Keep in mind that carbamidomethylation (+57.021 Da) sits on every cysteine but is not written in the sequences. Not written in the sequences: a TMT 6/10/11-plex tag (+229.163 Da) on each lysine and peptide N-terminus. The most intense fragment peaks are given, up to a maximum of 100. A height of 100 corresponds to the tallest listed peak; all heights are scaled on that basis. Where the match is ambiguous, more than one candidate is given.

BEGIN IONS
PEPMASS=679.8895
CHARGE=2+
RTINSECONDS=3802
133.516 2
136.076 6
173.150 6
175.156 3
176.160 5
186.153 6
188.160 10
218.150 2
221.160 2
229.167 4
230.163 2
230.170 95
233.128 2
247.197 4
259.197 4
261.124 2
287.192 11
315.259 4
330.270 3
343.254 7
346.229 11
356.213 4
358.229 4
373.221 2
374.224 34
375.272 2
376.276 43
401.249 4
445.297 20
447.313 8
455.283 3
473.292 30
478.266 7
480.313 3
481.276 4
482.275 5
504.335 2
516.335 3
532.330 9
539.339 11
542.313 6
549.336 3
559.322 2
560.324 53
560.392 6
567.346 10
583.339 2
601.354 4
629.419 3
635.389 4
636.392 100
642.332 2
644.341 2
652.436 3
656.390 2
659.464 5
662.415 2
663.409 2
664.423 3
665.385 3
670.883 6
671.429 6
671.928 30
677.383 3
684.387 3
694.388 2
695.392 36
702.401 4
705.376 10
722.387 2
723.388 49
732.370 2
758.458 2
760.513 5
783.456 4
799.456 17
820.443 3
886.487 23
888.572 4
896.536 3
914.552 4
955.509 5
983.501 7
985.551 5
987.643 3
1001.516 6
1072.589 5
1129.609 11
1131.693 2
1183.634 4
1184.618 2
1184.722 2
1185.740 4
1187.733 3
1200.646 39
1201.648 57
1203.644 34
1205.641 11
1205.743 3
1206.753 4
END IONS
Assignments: 376.28 [y1], 539.34 [y2], 636.39 [y3], 799.46 [y4], 886.49 [y5], 985.55 [y6], 1072.59 [y7], 287.19 [b1], 374.22 [b2], 473.29 [b3], 560.32 [b4], 723.39 [b5], 820.44 [b6], 983.50 [b7], 356.21 [b2-H2O], 455.28 [b3-H2O], 542.31 [b4-H2O], 705.38 [b5-H2O], 259.20 [a1], 346.23 [a2], 445.30 [a3], 532.33 [a4], 695.39 [a5], 955.51 [a7], 670.88 [prec-H2O++], 233.13 [int YP-CO], 261.12 [int YP], 136.08 [immonium Y], 230.17 [intact tag]
First choice: GSVSYPYK 0.99
Molecular formula: C58[13C]8H101N11[15N]2O17
Mass error: -0.2 ppm
Bonds covered: 7 of 7
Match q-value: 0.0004
Precursor neutral mass: 1357.764 Da

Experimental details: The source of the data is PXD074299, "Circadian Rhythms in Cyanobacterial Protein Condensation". Sample source (organism): Synechococcus elongatus PCC 7942 = FACHB-805. Conditions of this sample: strain: PCC 7942; time: dusk; extract: soluble supernatant fraction. The protease here was trypsin. Mass spectrometer: Orbitrap Fusion Lumos. Fragmentation method: HCD.